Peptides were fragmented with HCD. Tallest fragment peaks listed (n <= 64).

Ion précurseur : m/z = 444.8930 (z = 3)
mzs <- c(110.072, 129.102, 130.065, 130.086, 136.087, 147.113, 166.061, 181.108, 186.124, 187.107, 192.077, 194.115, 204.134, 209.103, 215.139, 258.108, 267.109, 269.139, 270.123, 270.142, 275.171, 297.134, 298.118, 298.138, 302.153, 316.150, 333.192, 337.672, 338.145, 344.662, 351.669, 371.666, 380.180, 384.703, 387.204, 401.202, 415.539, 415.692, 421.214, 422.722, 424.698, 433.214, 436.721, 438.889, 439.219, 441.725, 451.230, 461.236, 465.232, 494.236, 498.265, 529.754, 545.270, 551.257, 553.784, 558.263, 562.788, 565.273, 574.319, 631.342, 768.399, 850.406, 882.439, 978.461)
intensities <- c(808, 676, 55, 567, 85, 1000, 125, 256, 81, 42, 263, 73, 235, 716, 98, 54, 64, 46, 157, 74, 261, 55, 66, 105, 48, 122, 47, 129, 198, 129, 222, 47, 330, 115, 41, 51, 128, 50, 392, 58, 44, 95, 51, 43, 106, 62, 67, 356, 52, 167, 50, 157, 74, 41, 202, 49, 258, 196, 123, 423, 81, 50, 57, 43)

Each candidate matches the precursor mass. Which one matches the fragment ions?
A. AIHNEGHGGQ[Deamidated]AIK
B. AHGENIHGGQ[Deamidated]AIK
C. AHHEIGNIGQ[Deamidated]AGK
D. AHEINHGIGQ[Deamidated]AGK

Choice D, AHEINHGIGQ[Deamidated]AGK.

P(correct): 0.99
Peak labels: y1 147.113, y2 204.134, y3 275.171, y5 461.236, y6 574.319, y7 631.342, y8 768.399, y8(2+) 384.703, y9 882.439, y9(2+) 441.725, y10(2+) 498.265, y11(2+) 562.788, y12(3+) 421.214, b2 209.103, b3 338.145, b4 451.230, b5 565.273, b6(2+) 351.669, b7(2+) 380.180, b8(2+) 436.721, b9(2+) 465.232, b10(2+) 529.754, y1-H2O 129.102, y1-NH3 130.086, y2-H2O 186.124, y2-NH3 187.107, y11-H2O(2+) 553.784, b7-NH3(2+) 371.666, a2 181.108, p-H2O(3+) 438.889, p-NH3(3+) 439.219, internal GQ[Deamidated]A 258.108, internal HE 267.109, internal HEIN 494.236, imm. H 110.072